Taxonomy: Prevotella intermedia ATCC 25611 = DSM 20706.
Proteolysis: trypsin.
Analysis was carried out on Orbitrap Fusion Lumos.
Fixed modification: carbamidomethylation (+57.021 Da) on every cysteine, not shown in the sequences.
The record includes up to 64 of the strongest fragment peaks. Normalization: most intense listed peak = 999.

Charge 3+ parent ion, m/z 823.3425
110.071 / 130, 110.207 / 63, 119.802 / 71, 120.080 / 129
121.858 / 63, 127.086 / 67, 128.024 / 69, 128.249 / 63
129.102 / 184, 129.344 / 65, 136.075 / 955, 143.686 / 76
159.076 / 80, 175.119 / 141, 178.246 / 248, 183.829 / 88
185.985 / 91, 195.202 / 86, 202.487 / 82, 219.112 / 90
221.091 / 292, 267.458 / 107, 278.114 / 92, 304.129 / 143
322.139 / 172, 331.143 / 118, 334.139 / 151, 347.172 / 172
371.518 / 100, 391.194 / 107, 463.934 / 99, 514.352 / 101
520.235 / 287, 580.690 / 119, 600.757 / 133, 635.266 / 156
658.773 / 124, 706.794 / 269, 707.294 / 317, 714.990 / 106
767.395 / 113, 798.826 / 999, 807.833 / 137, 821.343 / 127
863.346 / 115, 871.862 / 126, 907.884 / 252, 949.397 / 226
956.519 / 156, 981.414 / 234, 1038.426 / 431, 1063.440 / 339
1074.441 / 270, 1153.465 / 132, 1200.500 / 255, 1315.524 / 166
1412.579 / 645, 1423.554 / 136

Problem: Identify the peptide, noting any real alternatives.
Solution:
1. YGTADFAQW[Oxidation]PDHNQWDESER [strong]

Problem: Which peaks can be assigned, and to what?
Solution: imm. H at 110.071 | imm. F at 120.080 | imm. Y at 136.075 | GT internal at 159.076 | y1 at 175.119 | FA internal at 219.112 | b2 at 221.091 | b3-H2O at 304.129 | b3 at 322.139 | ADF internal at 334.139 | FAQ internal at 347.172 | y3 at 391.194 | y4 at 520.235 | y9(2+) at 600.757 | y5 at 635.266 | y11(2+) at 706.794 | y11(2+) M+1 at 707.294 | y12-H2O(2+) at 798.826 | y12(2+) at 807.833 | y6 at 821.343 | y13-NH3(2+) at 863.346 | y13(2+) at 871.862 | y7 at 949.397 | y16(2+) at 1038.426 | y8 at 1063.440 | y9 at 1200.500 | y10 at 1315.524 | y11 at 1412.579